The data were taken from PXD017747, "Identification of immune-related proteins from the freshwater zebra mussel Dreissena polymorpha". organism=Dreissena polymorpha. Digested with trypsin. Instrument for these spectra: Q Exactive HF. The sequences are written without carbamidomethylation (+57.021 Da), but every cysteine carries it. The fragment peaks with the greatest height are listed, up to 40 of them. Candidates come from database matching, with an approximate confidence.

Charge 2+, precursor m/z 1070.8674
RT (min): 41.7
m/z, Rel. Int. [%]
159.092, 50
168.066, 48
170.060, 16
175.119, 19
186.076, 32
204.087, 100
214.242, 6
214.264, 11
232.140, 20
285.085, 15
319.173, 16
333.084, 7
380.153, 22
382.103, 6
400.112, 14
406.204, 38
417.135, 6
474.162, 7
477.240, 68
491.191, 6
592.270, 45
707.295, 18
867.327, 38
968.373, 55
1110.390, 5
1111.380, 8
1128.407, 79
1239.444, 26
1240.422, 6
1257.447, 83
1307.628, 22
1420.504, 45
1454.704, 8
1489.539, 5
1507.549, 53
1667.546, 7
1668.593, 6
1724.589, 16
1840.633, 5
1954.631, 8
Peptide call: WDDGCSYECTCDDASSGR (firm)
Elemental formula: C82H117N25O37S3
Theoretical neutral mass: 2139.7204 Da
Precursor mass error: -0.1 ppm
Bonds covered: 16 of 17
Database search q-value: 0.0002
Protein match: Uncharacterized protein (DPMN_176532, A0A9D4E9N2)
Position in protein: 1014-1031
Stretches of unproven order: none
Peak annotations: 1257.45 -> y11, 1128.41 -> y10, 477.24 -> y5, 968.37 -> y9, 1507.55 -> y13, 159.09 -> immonium W, 1420.50 -> y12, 592.27 -> y6, 867.33 -> y8, 406.20 -> y4, 1239.44 -> y11-H2O, 232.14 -> y2, 175.12 -> y1, 707.30 -> y7, 319.17 -> y3, 1724.59 -> y15, 1954.63 -> y17, 1111.38 -> y10-NH3, 474.16 -> b4, 333.08 -> internal DGC, 417.14 -> b3, 1240.42 -> y11-NH3, 1110.39 -> y10-H2O, 1489.54 -> y13-H2O